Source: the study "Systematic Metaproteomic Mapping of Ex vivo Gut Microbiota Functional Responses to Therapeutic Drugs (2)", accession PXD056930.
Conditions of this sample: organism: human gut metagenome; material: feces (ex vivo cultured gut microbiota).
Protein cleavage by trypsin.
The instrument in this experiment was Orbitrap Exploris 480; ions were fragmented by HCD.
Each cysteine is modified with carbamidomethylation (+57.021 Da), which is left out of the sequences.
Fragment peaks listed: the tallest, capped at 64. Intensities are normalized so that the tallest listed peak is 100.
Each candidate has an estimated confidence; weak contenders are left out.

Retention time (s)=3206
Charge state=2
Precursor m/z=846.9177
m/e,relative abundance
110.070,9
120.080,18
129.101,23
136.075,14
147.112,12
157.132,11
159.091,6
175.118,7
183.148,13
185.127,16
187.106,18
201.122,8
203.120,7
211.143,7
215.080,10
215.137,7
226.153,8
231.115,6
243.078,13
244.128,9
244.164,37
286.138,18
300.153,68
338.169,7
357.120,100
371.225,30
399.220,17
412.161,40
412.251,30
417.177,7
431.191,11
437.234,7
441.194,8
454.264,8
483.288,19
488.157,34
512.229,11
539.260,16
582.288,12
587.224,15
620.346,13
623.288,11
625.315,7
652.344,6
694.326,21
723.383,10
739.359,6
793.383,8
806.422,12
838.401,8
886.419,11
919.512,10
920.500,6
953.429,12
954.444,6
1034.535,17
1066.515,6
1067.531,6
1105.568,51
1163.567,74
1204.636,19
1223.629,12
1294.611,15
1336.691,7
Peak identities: y1 (147.112), y4 (539.260), y5 (652.344), y6 (723.383), y7 (838.401), y8 (953.429), y9 (1066.515), y10 (1163.567), y10^2+ (582.288), y11 (1294.611), b2 (185.127), b3 (300.153), b4 (399.220), y1-H2O (129.101), a2 (157.132), a4 (371.225), int. ADV (286.138), int. ADVM (417.177), int. PIDD (441.194), int. PIDDA (512.229), int. PIDDAI (625.315), imm F (120.080)
Candidate: LADVMPIDDAINFMK
Confidence in the match: 99%
Mods: none | Formula: C75H121N17O23S2 | Precursor mass error: -3.2 ppm | Explained intensity: 38% | Bond coverage: 11 of 14 | Neutral mass: 1691.821 Da | Order not shown by the fragments: L1-A2, N12-M14